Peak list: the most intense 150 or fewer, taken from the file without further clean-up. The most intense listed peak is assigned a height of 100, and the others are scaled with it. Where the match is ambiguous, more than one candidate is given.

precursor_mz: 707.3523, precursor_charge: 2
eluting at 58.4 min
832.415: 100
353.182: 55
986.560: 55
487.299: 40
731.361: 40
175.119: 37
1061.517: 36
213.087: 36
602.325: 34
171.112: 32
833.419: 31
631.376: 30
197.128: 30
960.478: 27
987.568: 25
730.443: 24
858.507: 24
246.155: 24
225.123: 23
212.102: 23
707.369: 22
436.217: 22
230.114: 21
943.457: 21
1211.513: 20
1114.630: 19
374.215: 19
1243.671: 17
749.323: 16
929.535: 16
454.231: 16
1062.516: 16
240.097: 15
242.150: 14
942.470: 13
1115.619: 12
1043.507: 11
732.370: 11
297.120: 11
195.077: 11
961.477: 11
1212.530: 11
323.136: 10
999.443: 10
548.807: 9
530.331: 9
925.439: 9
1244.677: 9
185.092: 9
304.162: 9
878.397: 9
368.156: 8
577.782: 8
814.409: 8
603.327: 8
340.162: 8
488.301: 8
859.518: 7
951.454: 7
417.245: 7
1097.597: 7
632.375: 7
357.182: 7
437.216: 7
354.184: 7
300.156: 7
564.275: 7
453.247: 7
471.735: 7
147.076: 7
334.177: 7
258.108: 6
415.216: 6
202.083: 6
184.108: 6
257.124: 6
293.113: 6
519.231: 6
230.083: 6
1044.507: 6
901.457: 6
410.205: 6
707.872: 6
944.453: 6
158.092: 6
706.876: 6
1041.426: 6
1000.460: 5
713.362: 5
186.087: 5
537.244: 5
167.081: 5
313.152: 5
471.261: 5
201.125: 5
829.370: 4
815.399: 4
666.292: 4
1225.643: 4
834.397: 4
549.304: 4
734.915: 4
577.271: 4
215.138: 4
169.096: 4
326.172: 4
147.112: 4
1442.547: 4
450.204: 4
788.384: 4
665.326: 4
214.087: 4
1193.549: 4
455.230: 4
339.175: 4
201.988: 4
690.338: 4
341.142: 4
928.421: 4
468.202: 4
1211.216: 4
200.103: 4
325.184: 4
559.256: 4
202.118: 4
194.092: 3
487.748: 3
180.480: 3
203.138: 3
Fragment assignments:
  175.119 y_1 +R
  246.155 y_2 +A
  374.215 y_3 +Q
  487.299 y_4 +L
  602.325 y_5 +D
  731.361 y_6 +E
  832.415 y_7 +T
  960.478 y_8 +Q
  1061.517 y_9 +T
  225.123 b_2 +[Gln->pyro-Glu]-QL
  353.182 b_3 +Q
  454.231 b_4 +T
  158.092 y_1-NH3
  713.362 y_6-H2O
  814.409 y_7-H2O
  942.470 y_8-H2O
  471.735 y_8-H2O^2
  1043.507 y_9-H2O
  436.217 b_4-H2O
  564.275 b_5-H2O
  665.326 b_6-H2O
  197.128 a_2
  325.184 a_3
  200.103 internal-QA
  202.118 internal-QT-CO
  212.102 internal-QT-H2O
  230.114 internal-QT
  242.150 internal-LQ
  354.184 b_3 isotope
  437.216 b_4-H2O isotope
  455.230 b_4 isotope
  488.301 y_4 isotope
  603.327 y_5 isotope
  732.370 y_6 isotope
  833.419 y_7 isotope
  961.477 y_8 isotope
  1044.507 y_9-H2O isotope
  1062.516 y_9 isotope
ID: [Gln->pyro-Glu]-QLQTQTEDLQAR 0.99
Modified residues: cyclisation to pyroglutamate on the N-terminus | Chemical formula: C58H96N18O23 | Monoisotopic mass: 1412.6896 Da | Bond coverage: 10 of 11 | Protein match: Serine--tRNA ligase (serS, Q1LQJ5) | Residues: 39-50 | Organism: Cupriavidus metallidurans | Precursor neutral mass: 1412.690 Da | Order not fixed by the main ion series: Q1-L2

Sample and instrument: Source organism: Cupriavidus metallidurans CH34. Recorded for this sample: medium: Tris-buffered mineral salt medium with sodium gluconate. Peptides were produced with trypsin as the protease. For these measurements the instrument was Orbitrap Exploris 480 and fragmentation was done by HCD.